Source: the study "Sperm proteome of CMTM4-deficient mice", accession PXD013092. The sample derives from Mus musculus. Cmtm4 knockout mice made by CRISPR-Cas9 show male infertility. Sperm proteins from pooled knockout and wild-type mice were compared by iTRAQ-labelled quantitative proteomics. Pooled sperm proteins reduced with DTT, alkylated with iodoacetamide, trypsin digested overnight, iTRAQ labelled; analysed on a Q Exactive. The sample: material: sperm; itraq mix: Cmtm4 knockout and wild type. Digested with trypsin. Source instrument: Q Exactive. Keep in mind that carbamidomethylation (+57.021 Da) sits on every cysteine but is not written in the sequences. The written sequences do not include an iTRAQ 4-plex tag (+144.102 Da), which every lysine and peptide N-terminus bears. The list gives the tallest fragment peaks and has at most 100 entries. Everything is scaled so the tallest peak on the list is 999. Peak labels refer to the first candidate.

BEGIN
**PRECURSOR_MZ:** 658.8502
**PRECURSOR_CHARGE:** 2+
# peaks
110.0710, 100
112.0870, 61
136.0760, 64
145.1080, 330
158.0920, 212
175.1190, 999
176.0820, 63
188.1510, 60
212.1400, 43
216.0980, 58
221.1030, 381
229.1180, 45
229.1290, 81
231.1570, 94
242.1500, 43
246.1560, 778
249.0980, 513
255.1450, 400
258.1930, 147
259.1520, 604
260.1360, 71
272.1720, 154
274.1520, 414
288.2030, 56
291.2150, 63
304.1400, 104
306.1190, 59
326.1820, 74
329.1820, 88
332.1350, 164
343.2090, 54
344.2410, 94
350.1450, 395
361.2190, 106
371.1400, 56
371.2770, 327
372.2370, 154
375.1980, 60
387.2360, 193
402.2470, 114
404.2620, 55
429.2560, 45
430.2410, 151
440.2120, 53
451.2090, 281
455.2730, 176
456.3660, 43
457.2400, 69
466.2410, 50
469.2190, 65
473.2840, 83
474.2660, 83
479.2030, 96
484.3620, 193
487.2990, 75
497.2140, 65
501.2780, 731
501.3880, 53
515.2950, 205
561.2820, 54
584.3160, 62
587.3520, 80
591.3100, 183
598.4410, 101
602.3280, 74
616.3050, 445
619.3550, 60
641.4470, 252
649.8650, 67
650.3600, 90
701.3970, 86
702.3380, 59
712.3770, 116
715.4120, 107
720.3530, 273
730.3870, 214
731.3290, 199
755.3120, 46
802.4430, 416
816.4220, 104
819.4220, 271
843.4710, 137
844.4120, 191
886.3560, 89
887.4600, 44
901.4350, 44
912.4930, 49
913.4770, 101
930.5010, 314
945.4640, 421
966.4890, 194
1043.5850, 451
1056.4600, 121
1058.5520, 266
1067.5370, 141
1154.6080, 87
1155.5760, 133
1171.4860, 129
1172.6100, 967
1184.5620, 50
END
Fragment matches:
m/z 175.12: y1
m/z 272.17: y2
m/z 343.21: y3
m/z 430.24: y4
m/z 501.28: y5
m/z 616.31: y6
m/z 731.33: y7
m/z 844.41: y8
m/z 945.46: y9
m/z 1058.55: y10
m/z 259.15: b1
m/z 372.24: b2
m/z 473.28: b3
m/z 701.40: b5
m/z 816.42: b6
m/z 887.46: b7
m/z 158.09: y1-NH3
m/z 255.15: y2-NH3
m/z 326.18: y3-NH3
m/z 455.27: b3-H2O
m/z 231.16: a1
m/z 344.24: a2
m/z 112.09: Imm-R-NH3
m/z 145.11: cleaved tag
Proposed peptide: NITLDDASAPR
Confidence: 0.99
Modified residues: only the fixed ones; Elemental formula: C52[13C]3H93N16[15N]O20; Theoretical neutral mass: 1315.6854 Da; Intensity explained: 35%; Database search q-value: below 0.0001; Protein: Cold shock domain-containing protein E1 (Csde1, Q91W50); Position in protein: 759-769; Precursor neutral mass: 1315.686 Da; Stretches of unproven order: none